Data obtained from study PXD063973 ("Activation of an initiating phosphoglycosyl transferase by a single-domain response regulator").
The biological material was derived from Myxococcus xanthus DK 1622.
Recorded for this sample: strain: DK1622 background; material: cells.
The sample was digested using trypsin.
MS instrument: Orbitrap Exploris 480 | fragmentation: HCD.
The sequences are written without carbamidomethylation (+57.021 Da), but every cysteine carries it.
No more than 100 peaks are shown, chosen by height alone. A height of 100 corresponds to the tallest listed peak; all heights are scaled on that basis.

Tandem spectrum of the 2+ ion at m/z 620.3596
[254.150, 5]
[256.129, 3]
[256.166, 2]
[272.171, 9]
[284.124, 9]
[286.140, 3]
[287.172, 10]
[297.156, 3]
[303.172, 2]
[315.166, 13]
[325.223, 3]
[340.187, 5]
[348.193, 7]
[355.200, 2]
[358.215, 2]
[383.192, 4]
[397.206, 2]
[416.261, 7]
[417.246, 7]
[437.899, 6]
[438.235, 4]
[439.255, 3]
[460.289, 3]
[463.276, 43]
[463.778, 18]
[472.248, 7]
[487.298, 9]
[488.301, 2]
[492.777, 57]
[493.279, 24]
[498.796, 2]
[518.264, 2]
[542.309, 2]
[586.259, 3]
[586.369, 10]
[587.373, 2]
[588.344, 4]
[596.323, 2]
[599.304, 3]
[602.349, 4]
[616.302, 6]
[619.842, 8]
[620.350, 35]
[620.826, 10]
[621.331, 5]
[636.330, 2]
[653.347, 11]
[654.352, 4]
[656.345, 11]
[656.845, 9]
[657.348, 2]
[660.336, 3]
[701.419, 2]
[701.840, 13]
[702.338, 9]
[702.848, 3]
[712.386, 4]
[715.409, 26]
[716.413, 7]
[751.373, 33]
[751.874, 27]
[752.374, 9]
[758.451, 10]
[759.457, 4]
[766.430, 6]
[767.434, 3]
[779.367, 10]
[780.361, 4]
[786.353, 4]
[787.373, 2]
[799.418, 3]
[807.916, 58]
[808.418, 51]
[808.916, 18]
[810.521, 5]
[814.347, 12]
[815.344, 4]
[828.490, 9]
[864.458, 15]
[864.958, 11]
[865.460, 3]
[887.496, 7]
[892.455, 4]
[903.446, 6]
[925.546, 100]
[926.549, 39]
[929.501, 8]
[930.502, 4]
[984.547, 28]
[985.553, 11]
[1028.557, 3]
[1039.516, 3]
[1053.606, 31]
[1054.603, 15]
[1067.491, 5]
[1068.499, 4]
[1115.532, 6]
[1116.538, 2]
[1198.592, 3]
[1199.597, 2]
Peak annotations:
mz,ion
460.289,y4
588.344,y5
701.419,y6
758.451,y7
887.496,y8
984.547,y9
492.777,y9++
542.309,y10++
256.166,b3
493.279,y9++ iso1
759.457,y7 iso1
985.553,y9 iso1
Rank 1: VGVPEGLQATLR [90%]
Precursor mass error: +5.1 ppm; Intensity explained: 14%; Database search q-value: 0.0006; Protein match: SNF2/helicase domain protein (MXAN_5351, Q1D1H2); Taxon: Myxococcus xanthus; Precursor neutral mass: 1238.705 Da; Residues whose order the peaks leave open: V1-G2, A9-R12